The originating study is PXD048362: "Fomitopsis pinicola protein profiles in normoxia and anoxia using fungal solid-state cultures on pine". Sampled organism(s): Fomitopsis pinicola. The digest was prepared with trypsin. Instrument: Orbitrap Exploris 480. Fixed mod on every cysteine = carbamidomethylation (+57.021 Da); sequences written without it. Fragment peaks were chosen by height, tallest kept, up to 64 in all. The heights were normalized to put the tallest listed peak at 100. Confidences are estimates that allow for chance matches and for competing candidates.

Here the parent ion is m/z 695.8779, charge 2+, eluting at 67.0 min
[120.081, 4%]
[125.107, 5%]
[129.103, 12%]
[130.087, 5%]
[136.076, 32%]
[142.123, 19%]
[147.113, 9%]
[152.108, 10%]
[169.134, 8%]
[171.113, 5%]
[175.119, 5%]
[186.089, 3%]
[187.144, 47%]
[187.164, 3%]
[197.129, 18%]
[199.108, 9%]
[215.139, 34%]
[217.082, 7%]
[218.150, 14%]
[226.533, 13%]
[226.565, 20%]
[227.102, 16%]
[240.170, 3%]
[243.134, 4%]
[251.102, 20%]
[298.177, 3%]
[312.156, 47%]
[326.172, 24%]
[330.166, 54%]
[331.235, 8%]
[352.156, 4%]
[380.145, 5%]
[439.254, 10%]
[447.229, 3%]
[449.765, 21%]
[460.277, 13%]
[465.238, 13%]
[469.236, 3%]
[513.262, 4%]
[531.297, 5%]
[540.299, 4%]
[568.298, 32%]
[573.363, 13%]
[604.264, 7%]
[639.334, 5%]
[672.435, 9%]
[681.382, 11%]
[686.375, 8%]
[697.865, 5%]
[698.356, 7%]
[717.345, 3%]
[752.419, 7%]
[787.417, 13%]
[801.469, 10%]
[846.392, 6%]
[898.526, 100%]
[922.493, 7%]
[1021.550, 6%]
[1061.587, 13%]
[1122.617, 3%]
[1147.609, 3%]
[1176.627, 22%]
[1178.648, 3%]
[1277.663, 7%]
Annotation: {"147.11": "y1", "218.15": "y2", "331.24": "y3", "460.28": "y4", "573.36": "y5", "672.44": "y6", "801.47": "y7", "898.53": "y8", "449.77": "y8(2+)", "1061.59": "y9", "531.30": "y9(2+)", "1176.63": "y10", "1277.66": "y11", "639.33": "y11(2+)", "215.14": "b2", "330.17": "b3", "129.10": "y1-H2O", "130.09": "y1-NH3", "197.13": "b2-H2O", "312.16": "b3-H2O", "187.14": "a2", "199.11": "int PE-CO", "217.08": "int TD", "227.10": "int PE", "243.13": "int IE", "326.17": "int PEV", "380.15": "int TDY", "439.25": "int PEVI", "568.30": "int PEVIE", "681.38": "int PEVIEI", "136.08": "imm(Y)"}
Top candidate: LTDYPEVIEIAK
Match probability: 0.99
Mods: none
Molecular formula: C64H103N13O21
Precursor mass error: +1.5 ppm
Share of listed intensity explained: 73%
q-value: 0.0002
Protein: NADP-dependent oxidoreductase domain-containing protein (FOMPIDRAFT_1022863, S8FMI1)
Protein positions: 227-238
Residues whose order the peaks leave open: none